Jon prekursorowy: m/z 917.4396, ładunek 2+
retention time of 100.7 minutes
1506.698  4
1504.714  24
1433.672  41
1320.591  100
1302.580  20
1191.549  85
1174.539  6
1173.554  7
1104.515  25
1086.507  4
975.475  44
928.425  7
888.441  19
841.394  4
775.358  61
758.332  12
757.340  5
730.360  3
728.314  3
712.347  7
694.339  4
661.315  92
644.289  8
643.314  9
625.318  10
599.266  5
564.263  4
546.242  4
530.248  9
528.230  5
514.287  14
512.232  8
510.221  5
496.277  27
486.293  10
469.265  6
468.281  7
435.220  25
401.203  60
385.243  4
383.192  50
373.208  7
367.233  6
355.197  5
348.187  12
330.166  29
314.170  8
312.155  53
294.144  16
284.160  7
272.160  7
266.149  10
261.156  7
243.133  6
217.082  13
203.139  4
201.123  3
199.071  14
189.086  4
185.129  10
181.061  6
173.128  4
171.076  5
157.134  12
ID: ESIAIESESINPESSNK
Confidence: 99%
Precursor mass error: +0.4 ppm
Bond coverage: 14 of 16
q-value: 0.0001
Source protein: Transcriptional regulatory protein ArsR (arsR, O24973)
Position in protein: 174-190
Labelled peaks: y2 at 261.156, y3 at 348.187, y4 at 435.220, y5 at 564.263, y6 at 661.315, y7 at 775.358, y8 at 888.441, y9 at 975.475, y10 at 1104.515, y11 at 1191.549, y12 at 1320.591, y13 at 1433.672, y14 at 1504.714, b2 at 217.082, b3 at 330.166, b4 at 401.203, b5 at 514.287, b7 at 730.360, b11 at 1173.554, y6-17 at 644.289, y7-18 at 757.340, y7-17 at 758.332, y10-18 at 1086.507, y12-18 at 1302.580, b2-18 at 199.071, b3-18 at 312.155, b4-18 at 383.192, b5-18 at 496.277, b6-18 at 625.318, b7-18 at 712.347, b8-18 at 841.394, b9-18 at 928.425, a2 at 189.086, a4 at 373.208, a5 at 486.293, int(IA-28) at 157.134, int(SI-28) at 173.128, int(IA) at 185.129, int(SI) at 201.123, int(IE) at 243.133, int(SIA) at 272.160, int(AIE) at 314.170, int(SIAI) at 385.243

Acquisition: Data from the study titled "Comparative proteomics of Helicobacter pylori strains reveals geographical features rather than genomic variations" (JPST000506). Sample details: organism: Helicobacter pylori. Digestion enzyme: trypsin.